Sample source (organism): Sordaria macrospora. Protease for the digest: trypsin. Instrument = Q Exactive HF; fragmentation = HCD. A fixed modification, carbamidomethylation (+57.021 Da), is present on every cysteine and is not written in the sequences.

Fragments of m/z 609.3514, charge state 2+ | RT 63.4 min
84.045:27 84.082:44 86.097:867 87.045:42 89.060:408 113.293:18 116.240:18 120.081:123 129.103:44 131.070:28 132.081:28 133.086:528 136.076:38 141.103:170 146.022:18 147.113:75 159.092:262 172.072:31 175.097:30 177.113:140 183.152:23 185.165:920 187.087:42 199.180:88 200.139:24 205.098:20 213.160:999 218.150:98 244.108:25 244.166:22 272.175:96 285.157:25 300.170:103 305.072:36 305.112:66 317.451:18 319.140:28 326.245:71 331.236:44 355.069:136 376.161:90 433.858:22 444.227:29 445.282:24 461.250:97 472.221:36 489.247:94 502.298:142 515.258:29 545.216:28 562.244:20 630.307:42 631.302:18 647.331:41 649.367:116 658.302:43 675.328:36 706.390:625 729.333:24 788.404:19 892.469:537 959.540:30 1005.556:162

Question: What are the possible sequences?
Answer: VLIWGFGNIAK [90%]

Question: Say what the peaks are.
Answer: b2 at 213.160; a2 at 185.165; imm(L/I) at 86.097; y7 at 706.390; y8 at 892.469; imm(W) at 159.092; y9 at 1005.556; y5 at 502.298; imm(F) at 120.081; y6 at 649.367; int(IW) at 300.170; y2 at 218.150; int(IW-CO) at 272.175; int(GFGN) at 376.161; y1 at 147.113; b3 at 326.245; imm(K-NH3) at 84.082; y1-H2O at 129.103; y3 at 331.236; int(GN) at 172.072; int(FGN) at 319.140; int(WG) at 244.108; int(GNI) at 285.157; y4 at 445.282; y2-H2O at 200.139; int(GF) at 205.098

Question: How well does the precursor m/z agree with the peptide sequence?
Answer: From the calculated m/z, 609.3557, an error of -7.0 ppm follows.

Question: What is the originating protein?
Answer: D-isomer specific 2-hydroxyacid dehydrogenase NAD-binding domain-containing protein (SMACR_09303, A0A8S8ZUD4), residues 177 to 187.

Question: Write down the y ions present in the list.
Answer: y1, y2, y3, y4, y5, y6, y7, y8 and y9.